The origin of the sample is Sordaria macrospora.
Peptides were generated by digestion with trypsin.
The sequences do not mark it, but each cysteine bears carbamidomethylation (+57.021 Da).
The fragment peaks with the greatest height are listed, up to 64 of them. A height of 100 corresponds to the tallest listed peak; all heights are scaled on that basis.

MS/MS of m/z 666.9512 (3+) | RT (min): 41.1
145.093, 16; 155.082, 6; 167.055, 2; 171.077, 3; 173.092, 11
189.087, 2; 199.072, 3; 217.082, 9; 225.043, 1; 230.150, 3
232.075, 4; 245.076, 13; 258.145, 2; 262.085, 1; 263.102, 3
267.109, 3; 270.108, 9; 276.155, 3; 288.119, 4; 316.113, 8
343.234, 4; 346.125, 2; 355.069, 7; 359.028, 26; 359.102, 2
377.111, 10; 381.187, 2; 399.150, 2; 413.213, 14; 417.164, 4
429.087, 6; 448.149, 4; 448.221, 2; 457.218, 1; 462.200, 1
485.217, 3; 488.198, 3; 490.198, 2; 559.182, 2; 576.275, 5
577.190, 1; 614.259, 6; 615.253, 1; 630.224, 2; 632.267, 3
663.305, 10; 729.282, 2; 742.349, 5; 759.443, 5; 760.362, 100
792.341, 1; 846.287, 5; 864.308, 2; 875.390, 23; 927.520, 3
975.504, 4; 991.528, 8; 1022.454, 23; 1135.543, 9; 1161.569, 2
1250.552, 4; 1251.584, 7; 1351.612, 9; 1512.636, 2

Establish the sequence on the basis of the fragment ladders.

Precursor m/z = 666.9512, charge = 3+, neutral mass = 1997.832 Da.

Beginning at water plus a proton (19.018), read the y ions from the C-terminus:
y2 276.155: +257.137 = a gap consistent with E + K, or R + T
y3 413.213: +137.058 = H
y4 576.275: +163.062 = Y
y5 663.305: +87.030 = S
y6 760.362: +97.057 = P
y7 875.390: +115.028 = D
y8 1022.454: +147.064 = F
y9 1135.543: +113.089 = L/I
y10 1250.552: +115.009 = D
y11 1351.612: +101.060 = T
Spacing between the final y ion and MH+: 647.23 = residues left unassigned

b series from the N-terminal end, starting value H+ (1.007):
b2 173.092: +172.085 = a gap consistent with A + T
b3 288.119: +115.027 = D
b4 417.164: +129.045 = E
b5 488.198: +71.034 = A
b 864.308: +376.110 = residues left unassigned

From b 488.198, y 1351.612 and the neutral mass: 160.04 = C(+57.02)

Combined: {172.085}DEACTDLFDPSYH{257.137}. These steps give only the mass of each gap. L is written for L/I.

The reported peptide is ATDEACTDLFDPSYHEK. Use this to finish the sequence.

172.085 Da is AT, whose residues add up to 172.085.
257.137 Da is EK, whose residues add up to 257.138.
Total: 1997.831 Da calculated, 1997.832 Da from the precursor.

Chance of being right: 99%
Assignments: 276.16 [y2 +EK]; 413.21 [y3 +H]; 576.28 [y4 +Y]; 663.31 [y5 +S]; 760.36 [y6 +P]; 875.39 [y7 +D]; 1022.45 [y8 +F]; 1135.54 [y9 +L]; 1250.55 [y10 +D]; 1351.61 [y11 +T]; 173.09 [b2 +AT]; 288.12 [b3 +D]; 417.16 [b4 +E]; 488.20 [b5 +A]; 864.31 [b8 +CTD]; 258.15 [y2-H2O]; 742.35 [y6-H2O]; 155.08 [b2-H2O]; 270.11 [b3-H2O]; 399.15 [b4-H2O]; 630.22 [b6-H2O]; 846.29 [b8-H2O]; 189.09 [internal TD-CO]; 199.07 [internal TD-H2O]; 217.08 [internal TD]; 232.08 [internal AC]; 245.08 [internal DE]; 262.09 [internal CT]; 263.10 [internal FD]; 267.11 [internal HE]; 316.11 [internal DEA]; 346.13 [internal TDE]; 359.10 [internal CTD-H2O]; 377.11 [internal CTD]; 448.15 [internal ACTD]; 485.22 [internal PSYH]; 490.20 [internal CTDL]; 614.26 [internal PSYHE]